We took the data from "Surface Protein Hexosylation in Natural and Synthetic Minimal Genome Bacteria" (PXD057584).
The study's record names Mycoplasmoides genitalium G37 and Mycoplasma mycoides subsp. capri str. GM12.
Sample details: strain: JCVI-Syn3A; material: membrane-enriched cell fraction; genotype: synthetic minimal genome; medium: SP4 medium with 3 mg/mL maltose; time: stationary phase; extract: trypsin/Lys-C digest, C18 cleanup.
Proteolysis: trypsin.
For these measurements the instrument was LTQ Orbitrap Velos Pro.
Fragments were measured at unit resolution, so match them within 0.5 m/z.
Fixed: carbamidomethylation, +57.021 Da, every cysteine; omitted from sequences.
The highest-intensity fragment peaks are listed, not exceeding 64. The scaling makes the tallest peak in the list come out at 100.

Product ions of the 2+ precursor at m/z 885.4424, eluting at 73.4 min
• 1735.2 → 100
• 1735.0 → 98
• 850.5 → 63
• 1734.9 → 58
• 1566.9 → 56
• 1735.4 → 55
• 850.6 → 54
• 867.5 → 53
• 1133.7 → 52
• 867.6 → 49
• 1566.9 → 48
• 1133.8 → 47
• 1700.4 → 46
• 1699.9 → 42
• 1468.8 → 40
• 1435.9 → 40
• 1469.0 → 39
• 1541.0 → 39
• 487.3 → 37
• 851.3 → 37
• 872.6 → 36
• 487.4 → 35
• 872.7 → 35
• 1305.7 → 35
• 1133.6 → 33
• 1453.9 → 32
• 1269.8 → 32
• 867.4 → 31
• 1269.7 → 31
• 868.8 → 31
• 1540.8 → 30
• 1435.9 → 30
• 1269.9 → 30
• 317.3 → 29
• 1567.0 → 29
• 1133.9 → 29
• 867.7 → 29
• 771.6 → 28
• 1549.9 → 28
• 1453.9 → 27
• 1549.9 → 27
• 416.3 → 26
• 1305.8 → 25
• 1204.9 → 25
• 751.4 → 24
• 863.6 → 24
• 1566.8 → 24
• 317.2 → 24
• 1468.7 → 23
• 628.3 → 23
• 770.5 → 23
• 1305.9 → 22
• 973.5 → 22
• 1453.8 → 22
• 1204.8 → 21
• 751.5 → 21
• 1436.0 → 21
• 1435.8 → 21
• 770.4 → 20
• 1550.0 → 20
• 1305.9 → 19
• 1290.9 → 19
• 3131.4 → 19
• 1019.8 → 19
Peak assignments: 317.3 -> y3; 416.3 -> y4; 487.3 -> y5; 751.4 -> b7; 771.6 -> y8; 872.6 -> y9; 1019.8 -> y10; 1133.7 -> y11; 1204.9 -> y12; 1305.7 -> y13; 1435.9 -> b14-H2O; 1453.9 -> b14; 1468.8 -> y14; 1549.9 -> b15-NH3; 1566.9 -> b15
Leading candidate: VDSYTANM(+15.99)TNGIAVIGK
Match confidence: 0.90
PTMs: oxidation on M8
Elemental formula: C75H124N20O27S
Calculated monoisotopic mass: 1768.8666 Da
Precursor mass error: +2.1 ppm
Share of listed intensity explained: 23%
Cleavages seen: 11 of 16
Observed mass: 1768.870 Da